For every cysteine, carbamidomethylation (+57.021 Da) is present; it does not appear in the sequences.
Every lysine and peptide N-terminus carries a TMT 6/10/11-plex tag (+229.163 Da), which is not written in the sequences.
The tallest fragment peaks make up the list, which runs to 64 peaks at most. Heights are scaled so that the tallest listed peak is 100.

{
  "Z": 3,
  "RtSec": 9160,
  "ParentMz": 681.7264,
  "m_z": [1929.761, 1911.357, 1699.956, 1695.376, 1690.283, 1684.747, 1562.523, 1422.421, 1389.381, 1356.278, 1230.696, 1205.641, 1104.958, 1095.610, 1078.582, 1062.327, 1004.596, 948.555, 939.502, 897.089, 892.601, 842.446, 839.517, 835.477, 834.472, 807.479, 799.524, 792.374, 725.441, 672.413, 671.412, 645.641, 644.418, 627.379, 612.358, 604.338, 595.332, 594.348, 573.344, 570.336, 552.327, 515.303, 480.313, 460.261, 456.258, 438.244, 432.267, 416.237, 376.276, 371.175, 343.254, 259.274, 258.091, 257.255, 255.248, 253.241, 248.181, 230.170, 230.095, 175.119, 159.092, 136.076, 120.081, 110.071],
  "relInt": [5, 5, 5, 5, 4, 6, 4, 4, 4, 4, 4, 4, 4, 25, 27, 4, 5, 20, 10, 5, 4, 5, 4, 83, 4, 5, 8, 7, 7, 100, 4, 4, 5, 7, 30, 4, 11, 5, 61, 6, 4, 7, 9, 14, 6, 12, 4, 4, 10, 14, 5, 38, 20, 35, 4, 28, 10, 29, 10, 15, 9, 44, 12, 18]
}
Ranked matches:
1) ETLVYIPCIIPPSRR (0.99)
Modifications: only the fixed ones
Formula: C90[13C]4H156N23[15N]O24S
Theoretical neutral mass: 2042.1550 Da
Precursor mass error: +1.2 ppm
Explained intensity: 63%
Cleavages seen: 10 of 14
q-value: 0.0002
Neutral mass: 2042.157 Da
Peak assignments: imm(Y) 136.076; y1 175.119; int(PC-28) 230.095; intact tag 230.170; int(PC) 258.091; int(IPC) 371.175; a2 432.267; int(PPSR) 438.244; b2 460.261; y4 515.303; b3 573.344; y5-18 594.348; y5-17 595.332; y5 612.358; a4 644.418; b4 672.413; y6 725.441; a5 807.479; y14-17^2 834.472; b5 835.477; b6 948.555; y9-17 1078.582; y9 1095.610; b8 1205.641

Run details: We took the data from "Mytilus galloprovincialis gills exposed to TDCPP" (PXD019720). Source species: Mytilus galloprovincialis. For digestion, trypsin was used. The instrument was LTQ Orbitrap Elite.